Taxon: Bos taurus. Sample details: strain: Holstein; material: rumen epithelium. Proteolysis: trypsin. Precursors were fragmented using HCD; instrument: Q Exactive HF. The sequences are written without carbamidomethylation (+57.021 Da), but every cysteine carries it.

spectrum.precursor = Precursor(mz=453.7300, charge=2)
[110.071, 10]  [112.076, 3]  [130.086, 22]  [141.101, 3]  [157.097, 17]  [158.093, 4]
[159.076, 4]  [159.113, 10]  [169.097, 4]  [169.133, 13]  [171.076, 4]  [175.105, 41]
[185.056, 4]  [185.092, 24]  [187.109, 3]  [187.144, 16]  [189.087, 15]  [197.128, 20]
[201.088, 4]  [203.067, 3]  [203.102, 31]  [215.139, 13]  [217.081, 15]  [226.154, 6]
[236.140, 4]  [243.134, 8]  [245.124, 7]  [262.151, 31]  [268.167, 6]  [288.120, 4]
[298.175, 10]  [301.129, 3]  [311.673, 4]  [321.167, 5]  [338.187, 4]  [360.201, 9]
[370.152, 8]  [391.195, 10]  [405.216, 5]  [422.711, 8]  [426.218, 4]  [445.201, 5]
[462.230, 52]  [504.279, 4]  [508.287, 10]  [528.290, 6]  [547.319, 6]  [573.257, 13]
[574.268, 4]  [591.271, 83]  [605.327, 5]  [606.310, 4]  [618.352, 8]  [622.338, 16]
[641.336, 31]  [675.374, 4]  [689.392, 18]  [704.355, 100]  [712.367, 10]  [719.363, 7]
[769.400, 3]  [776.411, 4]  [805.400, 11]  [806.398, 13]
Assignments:
158.093: y1-NH3
175.105: a2
185.092: b2-H2O
187.144: internal TL-CO
189.087: internal ES-CO
197.128: internal TL-H2O
201.088: internal EA
203.102: b2
215.139: internal TL
217.081: internal ES
243.134: internal LE
245.124: y2-NH3
262.151: y2
288.120: internal AES
298.175: b3-H2O
391.195: y3
445.201: y4-NH3
462.230: y4
573.257: y5-H2O
591.271: y5
704.355: y6
805.400: y7
Rank 1: TTLEAESR
Confidence in the match: high
Modified residues: none; Monoisotopic mass: 905.4454 Da; Error: +0.0 ppm; Matched intensity: 62%; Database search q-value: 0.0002; Protein: Desmoplakin (DSP, E1BKT9); Neutral mass: 905.445 Da